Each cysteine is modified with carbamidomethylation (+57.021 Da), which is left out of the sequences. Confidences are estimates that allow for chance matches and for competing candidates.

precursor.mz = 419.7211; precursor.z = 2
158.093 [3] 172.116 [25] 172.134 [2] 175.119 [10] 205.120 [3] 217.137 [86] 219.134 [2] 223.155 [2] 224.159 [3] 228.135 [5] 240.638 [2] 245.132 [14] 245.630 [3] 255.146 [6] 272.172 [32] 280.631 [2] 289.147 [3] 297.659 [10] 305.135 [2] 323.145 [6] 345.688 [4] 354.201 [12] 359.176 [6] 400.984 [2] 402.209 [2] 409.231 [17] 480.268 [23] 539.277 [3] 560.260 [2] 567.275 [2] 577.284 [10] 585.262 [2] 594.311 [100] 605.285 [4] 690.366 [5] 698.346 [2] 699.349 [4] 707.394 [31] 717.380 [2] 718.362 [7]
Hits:
- MLNAHPR (confident, 99%)
Chemical formula: C35H59N13O9S
Monoisotopic mass: 837.4279 Da
Backbone bonds with an ion: 6 of 6
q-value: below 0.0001
Protein: Inter-alpha-trypsin inhibitor heavy chain 3b, tandem duplicate 1 (LOC127372346, A0A8P4KPX1)
Protein's organism: Dicentrarchus labrax
Neutral mass: 837.428 Da
Order taken from the database: none
Ion assignments: 158.093: y1-NH3; 175.119: y1; 217.137: a2; 228.135: LN internal; 240.638: y4 2+; 245.132: b2; 255.146: y2-NH3; 272.172: y2; 289.147: y5-NH3 2+; 297.659: y5 2+; 323.145: NAH internal; 345.688: y6-NH3 2+; 354.201: y6 2+; 359.176: b3; 409.231: y3; 480.268: y4; 539.277: a5; 567.275: b5; 577.284: y5-NH3; 594.311: y5; 690.366: y6-NH3; 707.394: y6

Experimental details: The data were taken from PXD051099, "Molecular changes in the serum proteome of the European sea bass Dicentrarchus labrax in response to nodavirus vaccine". The specimen is from Dicentrarchus labrax. Sample conditions: material: blood serum. The sample was digested using trypsin. Instrument = Orbitrap Exploris 480.